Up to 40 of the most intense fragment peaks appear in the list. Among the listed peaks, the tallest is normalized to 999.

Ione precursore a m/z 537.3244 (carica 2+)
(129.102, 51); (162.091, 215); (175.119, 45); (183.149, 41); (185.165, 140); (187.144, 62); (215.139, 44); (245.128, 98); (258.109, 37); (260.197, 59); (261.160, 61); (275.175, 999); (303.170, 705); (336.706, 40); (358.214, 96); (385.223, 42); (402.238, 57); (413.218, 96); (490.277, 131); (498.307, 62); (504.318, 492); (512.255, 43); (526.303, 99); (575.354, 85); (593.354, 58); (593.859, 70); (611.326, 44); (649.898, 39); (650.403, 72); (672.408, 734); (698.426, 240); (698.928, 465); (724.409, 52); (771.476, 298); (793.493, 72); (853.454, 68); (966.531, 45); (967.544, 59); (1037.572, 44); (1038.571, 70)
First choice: [Delta:H(2)C(2)]-LYVPAPFLK, probability 0.85; else something unlisted, probability 0.15
Calculated monoisotopic mass: 1072.6321 Da | Precursor error: +2.0 ppm | Bonds covered: 5 of 8 | Protein match: Beta-galactosidase (Amuc_0771, B2UQ71) | Protein positions: 594-602 | Species: Akkermansia muciniphila | Measured neutral mass: 1072.634 Da | Residues the ladder does not order: L1-Y2, P6-F7, L8-K9
Marked peaks:
* 275.175 = a2
* 672.408 = y6
* 303.170 = b2
* 504.318 = y4
* 771.476 = y7
* 526.303 = int PAPFL
* 245.128 = int PF
* 358.214 = int PFL
* 413.218 = int PAPF
* 575.354 = y5
* 261.160 = int FL
* 260.197 = y2
* 402.238 = b3
* 129.102 = y1-H2O
* 336.706 = y6++

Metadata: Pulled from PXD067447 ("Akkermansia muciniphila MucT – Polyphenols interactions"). The sample was taken from Akkermansia muciniphila ATCC BAA-835. Experimental condition: strain: MucT (ATCC BAA-835); material: cells; medium: basal medium; treatment: vehicle control; time: 21 h. The proteins underwent trypsin digestion. Fragment spectra were generated by HCD and measured on Orbitrap Exploris 480.